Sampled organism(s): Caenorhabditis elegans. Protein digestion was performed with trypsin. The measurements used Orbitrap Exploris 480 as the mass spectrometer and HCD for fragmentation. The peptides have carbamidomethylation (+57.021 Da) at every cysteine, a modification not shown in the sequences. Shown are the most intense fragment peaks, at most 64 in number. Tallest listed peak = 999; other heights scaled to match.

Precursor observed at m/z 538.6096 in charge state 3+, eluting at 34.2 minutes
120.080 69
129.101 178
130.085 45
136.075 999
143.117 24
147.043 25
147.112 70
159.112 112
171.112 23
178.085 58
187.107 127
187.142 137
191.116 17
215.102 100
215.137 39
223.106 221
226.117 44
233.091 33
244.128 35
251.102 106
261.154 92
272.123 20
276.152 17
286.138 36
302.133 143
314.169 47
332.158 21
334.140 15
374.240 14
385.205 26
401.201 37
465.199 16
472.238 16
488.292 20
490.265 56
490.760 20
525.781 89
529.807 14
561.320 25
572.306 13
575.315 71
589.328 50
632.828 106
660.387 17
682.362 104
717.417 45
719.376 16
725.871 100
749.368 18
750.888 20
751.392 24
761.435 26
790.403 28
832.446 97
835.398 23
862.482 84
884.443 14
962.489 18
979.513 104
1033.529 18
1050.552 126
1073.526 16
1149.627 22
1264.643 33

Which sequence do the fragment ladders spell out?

Precursor at m/z 538.6096 and 3+, hence neutral mass 1612.807 Da.

y fragments, read from the C-terminus, starting with one water and one proton (19.018):
y1 147.112: +128.094 = K
y2 261.154: +114.042 = N
y3 374.240: +113.086 = L/I
y5 589.328: +215.088 = a gap (could be N + T, or Q + S, in either order)
y6 717.417: +128.089 = K
y7 832.446: +115.029 = D
y8 979.513: +147.067 = F
y9 1050.552: +71.039 = A
y10 1149.627: +99.075 = V
y11 1264.643: +115.016 = D
Interval from the last y ion to the full peptide (MH+): 349.17 = a gap that this step does not resolve

b ladder from the N-terminus, baseline proton = 1.007:
b2 251.102: +250.095 = a gap (could be S + Y, in either order)
b4 465.199: +214.097 = a gap (could be D + V, in either order)

The complement of y 1264.643 lies 99.08 from b 251.102: V

Reading, N- to C-terminus: [250.095 Da]VDVAFDK[215.088 Da]LNK (unresolved stretches are given as masses). Mass does not tell L from I, so L stands for either.

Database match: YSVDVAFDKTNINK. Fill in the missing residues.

- YS: calculated 250.095, observed 250.095
- TN: calculated 215.091, observed 215.088
Its calculated mass is 1612.810 Da, and the precursor gives 1612.807.

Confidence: confident, 99%
Peak annotations: y1 at 147.11 | y2 at 261.15 | y3 at 374.24 | y5 at 589.33 | y6 at 717.42 | y7 at 832.45 | y8 at 979.51 | y8++ at 490.27 | y9 at 1050.55 | y9++ at 525.78 | y10 at 1149.63 | y10++ at 575.32 | y11 at 1264.64 | y11++ at 632.83 | y12++ at 682.36 | y13++ at 725.87 | b2 at 251.10 | b4 at 465.20 | y1-H2O at 129.10 | y1-NH3 at 130.09 | y2-NH3 at 244.13 | y5-NH3 at 572.31 | y8-NH3 at 962.49 | y9-NH3 at 1033.53 | b2-H2O at 233.09 | b3-H2O at 332.16 | a2 at 223.11 | VA-CO internal at 143.12 | SV-CO internal at 159.11 | VA internal at 171.11 | SV internal at 187.11 | VD internal at 215.10 | DVA internal at 286.14 | SVD internal at 302.13 | VDV internal at 314.17 | AFD internal at 334.14 | VDVA internal at 385.21 | SVDV internal at 401.20 | immonium F at 120.08 | immonium Y at 136.08